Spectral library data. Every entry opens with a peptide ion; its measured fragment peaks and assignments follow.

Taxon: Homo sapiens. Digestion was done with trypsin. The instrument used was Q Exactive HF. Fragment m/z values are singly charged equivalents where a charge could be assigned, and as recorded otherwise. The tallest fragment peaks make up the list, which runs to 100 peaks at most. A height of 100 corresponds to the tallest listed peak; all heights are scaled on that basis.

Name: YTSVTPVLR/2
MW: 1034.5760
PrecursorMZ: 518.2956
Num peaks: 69
146.060 4
147.113 13
155.081 8
158.092 8 y1-NH3
159.113 9
165.185 4
169.098 6
169.132 5
171.077 5
171.113 10
173.128 31
175.119 49 y1
187.107 6
192.102 51
192.120 5
197.129 11
199.108 18
199.181 11
201.123 13
215.139 10
217.132 5
218.049 13
218.085 17
218.107 12
226.119 7
227.102 11
230.081 5
234.144 5
237.123 39 a2
240.134 5
243.134 6
247.108 11 b2-H2O
249.160 5
254.148 10
265.118 11 b2
270.108 9
276.155 10
288.201 11 y2
304.163 5
310.215 4 internal PVL
316.128 6
334.139 9 b3-H2O
339.131 5
432.257 10
467.300 9 y4-NH3
484.325 38 y4
494.231 4
496.245 4
531.319 4
554.268 4
585.374 37 y5
595.280 6
612.846 5
613.333 6
618.354 12
651.306 7
668.326 5
684.439 18 y6
706.388 9
708.367 23
727.444 5
751.024 4
764.387 10
771.474 100 y7
790.405 38
837.414 25
872.511 13 y8
887.456 26
959.551 5
Estimated probability: 99%